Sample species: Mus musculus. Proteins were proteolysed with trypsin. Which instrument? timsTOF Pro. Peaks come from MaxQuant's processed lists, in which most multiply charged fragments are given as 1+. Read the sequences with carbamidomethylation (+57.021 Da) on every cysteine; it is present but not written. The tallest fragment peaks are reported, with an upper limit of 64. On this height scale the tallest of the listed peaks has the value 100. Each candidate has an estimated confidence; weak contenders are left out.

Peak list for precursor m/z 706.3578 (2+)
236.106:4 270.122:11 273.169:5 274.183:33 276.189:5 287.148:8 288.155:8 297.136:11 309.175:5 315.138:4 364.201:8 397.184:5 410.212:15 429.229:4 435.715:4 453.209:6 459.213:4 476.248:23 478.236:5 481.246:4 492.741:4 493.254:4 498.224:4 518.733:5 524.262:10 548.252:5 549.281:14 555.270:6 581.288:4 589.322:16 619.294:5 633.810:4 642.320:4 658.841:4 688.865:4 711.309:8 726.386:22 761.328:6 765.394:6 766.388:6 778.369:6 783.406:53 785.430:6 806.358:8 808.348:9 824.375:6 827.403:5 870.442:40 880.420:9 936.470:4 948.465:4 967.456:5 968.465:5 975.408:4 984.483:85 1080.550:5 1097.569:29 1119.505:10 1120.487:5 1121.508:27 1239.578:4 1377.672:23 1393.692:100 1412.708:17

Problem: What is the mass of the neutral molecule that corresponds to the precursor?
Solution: Evaluating 2 × (m/z − 1.00728) gives 1410.701 Da.

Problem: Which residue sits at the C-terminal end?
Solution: Arginine, i.e. R.

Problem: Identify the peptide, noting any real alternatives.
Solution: {"QWLNSGHISDVR": "99%"}

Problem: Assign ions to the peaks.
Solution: 274.18 = y2, 287.15 = a2, 297.14 = b2-H2O, 315.14 = b2, 410.21 = b3-H2O, 435.72 = y8(2+), 453.21 = internal-HISD, 459.21 = y4-NH3, 476.25 = y4, 492.74 = y9(2+), 524.26 = b4-H2O, 549.28 = y10(2+), 589.32 = y5, 619.29 = b11(2+), 633.81 = y11-NH3(2+), 642.32 = y11(2+), 726.39 = y6, 765.39 = y7-H2O, 766.39 = y7-NH3, 783.41 = y7, 806.36 = b7-NH3, 870.44 = y8, 936.47 = b8, 967.46 = y9-NH3, 968.47 = y9-NH3 isotope, 984.48 = y9, 1080.55 = y10-NH3, 1097.57 = y10, 1121.51 = b10-NH3

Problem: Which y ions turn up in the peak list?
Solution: y2, y4, y5, y6, y7, y8, y9, y10 and y11.

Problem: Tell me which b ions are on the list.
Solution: b2, b8 and b11.